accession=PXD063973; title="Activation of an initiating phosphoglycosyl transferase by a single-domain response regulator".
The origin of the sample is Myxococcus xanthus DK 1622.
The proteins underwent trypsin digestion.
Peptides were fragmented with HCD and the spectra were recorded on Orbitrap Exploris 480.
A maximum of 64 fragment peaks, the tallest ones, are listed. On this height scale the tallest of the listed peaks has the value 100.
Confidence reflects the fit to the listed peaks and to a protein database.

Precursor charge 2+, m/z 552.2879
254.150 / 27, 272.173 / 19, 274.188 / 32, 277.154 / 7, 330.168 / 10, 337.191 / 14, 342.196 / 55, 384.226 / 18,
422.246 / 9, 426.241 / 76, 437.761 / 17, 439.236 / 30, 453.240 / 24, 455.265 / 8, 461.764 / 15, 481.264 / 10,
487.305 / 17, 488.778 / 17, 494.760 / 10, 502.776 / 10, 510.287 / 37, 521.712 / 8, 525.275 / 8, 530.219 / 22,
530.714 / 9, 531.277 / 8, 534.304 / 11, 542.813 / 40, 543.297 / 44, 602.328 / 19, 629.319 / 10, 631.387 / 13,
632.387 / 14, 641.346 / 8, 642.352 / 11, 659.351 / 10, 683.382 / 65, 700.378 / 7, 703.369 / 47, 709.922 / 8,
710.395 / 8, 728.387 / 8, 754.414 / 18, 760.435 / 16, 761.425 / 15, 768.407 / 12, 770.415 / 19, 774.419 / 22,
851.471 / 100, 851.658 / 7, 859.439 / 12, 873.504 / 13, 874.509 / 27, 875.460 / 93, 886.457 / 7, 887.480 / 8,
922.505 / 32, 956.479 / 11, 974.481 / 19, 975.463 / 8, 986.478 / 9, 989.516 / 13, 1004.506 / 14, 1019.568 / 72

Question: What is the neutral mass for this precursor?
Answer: 1102.561 Da, i.e. (m/z − 1.00728) × 2.

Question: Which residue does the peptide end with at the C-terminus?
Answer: R (arginine).

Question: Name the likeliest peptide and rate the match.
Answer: VETATDNVVR
Estimated confidence: 0.99

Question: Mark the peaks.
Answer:
- 274.188: y2
- 487.305: y4
- 602.328: y5
- 703.369: y6
- 774.419: y7
- 875.460: y8
- 1004.506: y9
- 330.168: b3